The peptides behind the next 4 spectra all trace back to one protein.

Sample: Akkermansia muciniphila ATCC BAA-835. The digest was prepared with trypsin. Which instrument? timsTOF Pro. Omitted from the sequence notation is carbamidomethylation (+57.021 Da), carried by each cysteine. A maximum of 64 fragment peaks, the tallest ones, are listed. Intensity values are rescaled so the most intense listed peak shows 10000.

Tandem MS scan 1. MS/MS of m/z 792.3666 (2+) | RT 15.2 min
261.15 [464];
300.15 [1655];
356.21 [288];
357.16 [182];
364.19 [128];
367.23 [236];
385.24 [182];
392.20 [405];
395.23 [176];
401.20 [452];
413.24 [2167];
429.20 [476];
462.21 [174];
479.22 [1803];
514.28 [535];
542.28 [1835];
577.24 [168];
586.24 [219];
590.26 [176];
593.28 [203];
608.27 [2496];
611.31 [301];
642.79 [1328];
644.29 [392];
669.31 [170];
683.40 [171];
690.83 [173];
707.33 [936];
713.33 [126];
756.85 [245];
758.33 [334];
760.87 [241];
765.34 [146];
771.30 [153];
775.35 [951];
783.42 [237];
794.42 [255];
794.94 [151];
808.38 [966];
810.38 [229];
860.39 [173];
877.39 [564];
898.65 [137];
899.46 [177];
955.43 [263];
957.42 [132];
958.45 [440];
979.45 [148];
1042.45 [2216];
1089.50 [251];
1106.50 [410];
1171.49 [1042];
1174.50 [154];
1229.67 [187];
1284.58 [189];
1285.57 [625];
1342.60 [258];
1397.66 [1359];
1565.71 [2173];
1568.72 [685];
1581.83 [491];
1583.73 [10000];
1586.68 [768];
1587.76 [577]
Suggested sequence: ADLLESM(+15.99)TVESMNK
Estimated probability: 0.99
Identified fragments: 261.15 y2+, 300.15 b3+, 385.24 a4+, 392.20 y3+, 395.23 b4-H2O+, 413.24 b4+, 479.22 y4+, 514.28 a5+, 542.28 b5+, 577.24 y10-H2O++, 586.24 y10++, 590.26 y5-H2O+, 608.27 y5+, 611.31 b6-H2O+, 642.79 y11++, 690.83 y12-NH3++, 707.33 y6+, 756.85 y13++, 758.33 b7-H2O+, 808.38 y7+, 877.39 b8+, 955.43 y8+, 958.45 b9-H2O+, 1042.45 y9+, 1171.49 y10+, 1284.58 y11+, 1397.66 y12+, 1583.73 p+

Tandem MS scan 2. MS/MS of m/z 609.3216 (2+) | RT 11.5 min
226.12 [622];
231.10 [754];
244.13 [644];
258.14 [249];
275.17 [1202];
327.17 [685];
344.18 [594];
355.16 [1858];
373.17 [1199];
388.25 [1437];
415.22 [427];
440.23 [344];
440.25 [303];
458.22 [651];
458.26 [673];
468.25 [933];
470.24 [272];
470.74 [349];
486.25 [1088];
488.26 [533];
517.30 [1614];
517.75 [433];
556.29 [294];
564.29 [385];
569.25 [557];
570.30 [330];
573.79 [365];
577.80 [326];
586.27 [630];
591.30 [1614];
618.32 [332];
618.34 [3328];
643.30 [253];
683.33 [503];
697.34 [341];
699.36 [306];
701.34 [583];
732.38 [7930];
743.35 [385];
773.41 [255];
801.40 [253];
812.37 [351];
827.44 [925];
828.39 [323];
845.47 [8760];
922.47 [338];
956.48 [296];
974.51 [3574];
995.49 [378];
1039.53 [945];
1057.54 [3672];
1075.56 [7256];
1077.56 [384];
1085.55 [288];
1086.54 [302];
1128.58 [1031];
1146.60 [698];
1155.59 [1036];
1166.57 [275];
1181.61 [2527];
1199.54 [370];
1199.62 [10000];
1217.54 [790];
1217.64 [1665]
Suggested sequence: AATELNTELQK
Estimated probability: 0.99
Identified fragments: 226.12 b3-H2O+, 231.10 internal-TE, 244.13 b3+, 275.17 y2+, 344.18 internal-TEL, 355.16 b4-H2O+, 373.17 b4+, 388.25 y3+, 415.22 internal-ATEL, 458.22 internal-TELN, 458.26 a5+, 468.25 b5-H2O+, 486.25 b5+, 517.30 y4+, 618.34 y5+, 683.33 b7-H2O+, 701.34 b7+, 732.38 y6+, 812.37 b8-H2O+, 845.47 y7+, 974.51 y8+, 1057.54 y9-H2O+, 1075.56 y9+, 1128.58 y10-H2O+, 1146.60 y10+

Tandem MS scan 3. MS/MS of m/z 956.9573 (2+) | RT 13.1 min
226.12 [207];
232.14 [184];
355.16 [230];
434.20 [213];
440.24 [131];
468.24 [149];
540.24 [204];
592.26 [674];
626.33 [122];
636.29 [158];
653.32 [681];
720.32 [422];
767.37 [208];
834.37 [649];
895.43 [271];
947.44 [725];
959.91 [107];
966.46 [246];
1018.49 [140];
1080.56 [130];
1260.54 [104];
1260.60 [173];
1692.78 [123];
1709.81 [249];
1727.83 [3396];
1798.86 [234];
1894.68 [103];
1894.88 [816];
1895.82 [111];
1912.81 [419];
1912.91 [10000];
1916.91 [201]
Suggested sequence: NAPQEINQAINQSASDGR
Estimated probability: 0.99
Identified fragments: 226.12 internal-PQ, 232.14 y2+, 434.20 y4+, 540.24 b5+, 592.26 y6+, 636.29 b6-NH3+, 653.32 b6+, 720.32 y7+, 767.37 b7+, 834.37 y8+, 895.43 b8+, 947.44 y9+, 966.46 b9+, 1018.49 y10+, 1260.60 y12+, 1709.81 y16-H2O+, 1727.83 y16+, 1798.86 y17+, 1912.91 p+

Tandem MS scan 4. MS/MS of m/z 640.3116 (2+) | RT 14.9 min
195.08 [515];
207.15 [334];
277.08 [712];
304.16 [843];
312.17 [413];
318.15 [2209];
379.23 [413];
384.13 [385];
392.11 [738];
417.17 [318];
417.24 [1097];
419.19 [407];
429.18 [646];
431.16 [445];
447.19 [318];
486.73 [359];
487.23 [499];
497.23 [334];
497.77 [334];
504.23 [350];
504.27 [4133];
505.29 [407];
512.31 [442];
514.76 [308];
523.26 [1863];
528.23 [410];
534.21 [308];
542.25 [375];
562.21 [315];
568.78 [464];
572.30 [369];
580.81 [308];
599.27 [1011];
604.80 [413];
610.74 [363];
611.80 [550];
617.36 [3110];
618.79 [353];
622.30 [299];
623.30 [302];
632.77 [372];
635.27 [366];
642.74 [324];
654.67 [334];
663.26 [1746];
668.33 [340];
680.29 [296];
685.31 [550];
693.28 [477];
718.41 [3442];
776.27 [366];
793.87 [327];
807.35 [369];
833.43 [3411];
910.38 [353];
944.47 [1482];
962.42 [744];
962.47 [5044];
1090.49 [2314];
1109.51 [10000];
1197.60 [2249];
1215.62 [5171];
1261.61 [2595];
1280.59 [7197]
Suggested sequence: GLM(+15.99)EDTISLER
Estimated probability: 0.99
Identified fragments: 277.08 internal-M(+15.99)E, 304.16 y2+, 318.15 b3+, 392.11 internal-M(+15.99)ED, 417.24 y3+, 419.19 a4+, 429.18 b4-H2O+, 447.19 b4+, 504.27 y4+, 562.21 b5+, 599.27 b6-CH4SO+, 611.80 y10++, 617.36 y5+, 663.26 b6+, 718.41 y6+, 833.43 y7+, 944.47 y8-H2O+, 962.47 y8+, 1109.51 y9+

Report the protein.
Uncharacterized protein (Amuc_1599, B2ULN2).

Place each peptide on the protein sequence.
GLMEDTISLER (170-180), NAPQEINQAINQSASDGR (324-341), ADLLESMTVESMNK (415-428), AATELNTELQK (429-439).

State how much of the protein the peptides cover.
The peptides include 54 of the 591 residues of the protein (9%).